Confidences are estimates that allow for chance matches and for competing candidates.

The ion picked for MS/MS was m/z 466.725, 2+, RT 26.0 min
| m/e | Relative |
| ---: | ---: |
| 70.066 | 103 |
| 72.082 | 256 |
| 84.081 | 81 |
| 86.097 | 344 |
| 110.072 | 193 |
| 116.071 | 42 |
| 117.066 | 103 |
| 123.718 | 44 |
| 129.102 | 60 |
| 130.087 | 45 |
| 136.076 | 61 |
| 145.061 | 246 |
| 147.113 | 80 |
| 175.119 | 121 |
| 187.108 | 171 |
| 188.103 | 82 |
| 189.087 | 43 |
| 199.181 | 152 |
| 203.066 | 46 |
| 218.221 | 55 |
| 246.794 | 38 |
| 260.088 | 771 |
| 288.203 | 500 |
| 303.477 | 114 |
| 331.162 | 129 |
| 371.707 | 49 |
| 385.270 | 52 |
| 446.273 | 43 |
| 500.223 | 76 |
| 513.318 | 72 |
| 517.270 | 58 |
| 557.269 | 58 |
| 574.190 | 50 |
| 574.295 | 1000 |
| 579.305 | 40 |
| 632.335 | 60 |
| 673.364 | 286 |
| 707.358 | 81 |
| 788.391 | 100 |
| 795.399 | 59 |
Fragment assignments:
175.119,y1 +R
288.203,y2 +L
517.270,y4 +ND
574.295,y5 +G
673.364,y6 +V
788.391,y7 +D
145.061,b2 +SG
260.088,b3 +D
557.269,y5-17
117.066,a2
72.082,V immonium
86.097,L/I immonium
Best match: SGDVGNDLR
Conf.: 99%
Chemical formula: C36H61N13O16; Theoretical neutral mass: 931.4359 Da; Observed mass: 931.435 Da

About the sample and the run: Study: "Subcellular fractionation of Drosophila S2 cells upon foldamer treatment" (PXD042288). The sample under study is from Drosophila melanogaster. Sample conditions: material: cultured cells; medium: Schneider's Drosophila medium; time: 48 h. Enzyme: trypsin. MS2 spectra: HCD, acquired on Q Exactive HF.